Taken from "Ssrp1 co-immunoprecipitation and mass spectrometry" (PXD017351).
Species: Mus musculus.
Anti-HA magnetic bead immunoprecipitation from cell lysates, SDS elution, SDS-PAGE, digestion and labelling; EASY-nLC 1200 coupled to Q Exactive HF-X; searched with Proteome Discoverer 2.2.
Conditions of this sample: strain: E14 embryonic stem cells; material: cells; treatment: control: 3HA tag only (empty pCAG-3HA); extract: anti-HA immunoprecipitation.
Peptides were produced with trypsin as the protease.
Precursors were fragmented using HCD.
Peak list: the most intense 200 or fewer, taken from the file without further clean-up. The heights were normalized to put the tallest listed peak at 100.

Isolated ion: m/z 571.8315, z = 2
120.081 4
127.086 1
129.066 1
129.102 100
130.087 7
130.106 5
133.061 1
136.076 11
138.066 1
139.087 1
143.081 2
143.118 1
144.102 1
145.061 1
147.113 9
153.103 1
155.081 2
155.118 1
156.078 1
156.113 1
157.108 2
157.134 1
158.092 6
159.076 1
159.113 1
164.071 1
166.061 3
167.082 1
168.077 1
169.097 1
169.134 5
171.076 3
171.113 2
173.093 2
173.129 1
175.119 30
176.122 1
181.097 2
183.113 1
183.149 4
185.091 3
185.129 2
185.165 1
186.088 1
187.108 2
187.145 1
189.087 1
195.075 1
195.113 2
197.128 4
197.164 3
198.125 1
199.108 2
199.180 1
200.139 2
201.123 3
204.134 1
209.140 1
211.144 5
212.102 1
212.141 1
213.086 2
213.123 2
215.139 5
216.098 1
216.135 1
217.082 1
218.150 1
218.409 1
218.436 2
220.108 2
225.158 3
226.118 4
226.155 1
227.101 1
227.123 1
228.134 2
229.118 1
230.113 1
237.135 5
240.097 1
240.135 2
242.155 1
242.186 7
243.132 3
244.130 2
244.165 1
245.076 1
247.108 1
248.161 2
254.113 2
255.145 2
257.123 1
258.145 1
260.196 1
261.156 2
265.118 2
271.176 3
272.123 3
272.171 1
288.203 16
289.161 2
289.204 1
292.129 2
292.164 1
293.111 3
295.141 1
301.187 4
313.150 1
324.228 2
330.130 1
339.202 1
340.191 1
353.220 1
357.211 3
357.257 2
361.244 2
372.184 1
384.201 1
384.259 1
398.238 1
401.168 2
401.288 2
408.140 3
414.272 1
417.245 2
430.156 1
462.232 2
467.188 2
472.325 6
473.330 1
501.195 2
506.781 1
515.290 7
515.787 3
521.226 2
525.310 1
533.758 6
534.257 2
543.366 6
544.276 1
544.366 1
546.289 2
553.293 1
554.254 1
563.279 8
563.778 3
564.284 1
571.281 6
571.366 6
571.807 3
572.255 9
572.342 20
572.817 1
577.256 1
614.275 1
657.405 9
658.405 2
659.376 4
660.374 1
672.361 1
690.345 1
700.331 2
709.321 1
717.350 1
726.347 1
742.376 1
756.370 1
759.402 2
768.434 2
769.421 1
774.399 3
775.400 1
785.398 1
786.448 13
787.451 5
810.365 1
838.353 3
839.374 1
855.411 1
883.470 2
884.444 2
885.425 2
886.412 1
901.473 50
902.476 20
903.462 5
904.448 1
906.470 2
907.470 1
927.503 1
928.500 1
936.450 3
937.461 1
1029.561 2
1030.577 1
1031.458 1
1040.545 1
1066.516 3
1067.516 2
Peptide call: LKDENAALIR
Conf.: very strong, 99%
Modifications: none; Molecular formula: C49H87N15O16; Theoretical neutral mass: 1141.6455 Da; Cleavages seen: 9 of 9; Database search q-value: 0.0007; Protein's organism: Mus musculus
Peak identities: y_1-18 (157.108) | y_1-17 (158.092) | y_1 (175.119) | y_1 iso1 (176.122) | b_2-17 (225.158) | b_2 (242.186) | NAA internal (257.123) | y_2-17 (271.176) | y_2 (288.203) | y_2 iso1 (289.204) | b_3-18 (339.202) | b_3-17 (340.191) | b_3 (357.211) | y_3-17 (384.259) | y_3 (401.288) | DENA internal (430.156) | y_4 (472.325) | y_4 iso1 (473.330) | y_9-17^2 (506.781) | y_9^2 (515.290) | y_9^2 iso1 (515.787) | y_5 (543.366) | y_5 iso1 (544.366) | y_6 (657.405) | y_6 iso1 (658.405) | b_7 (742.376) | y_7-18 (768.434) | y_7-17 (769.421) | y_7 (786.448) | y_7 iso1 (787.451) | y_8-18 (883.470) | y_8-17 (884.444) | y_8 (901.473) | y_8 iso1 (902.476) | y_9 (1029.561)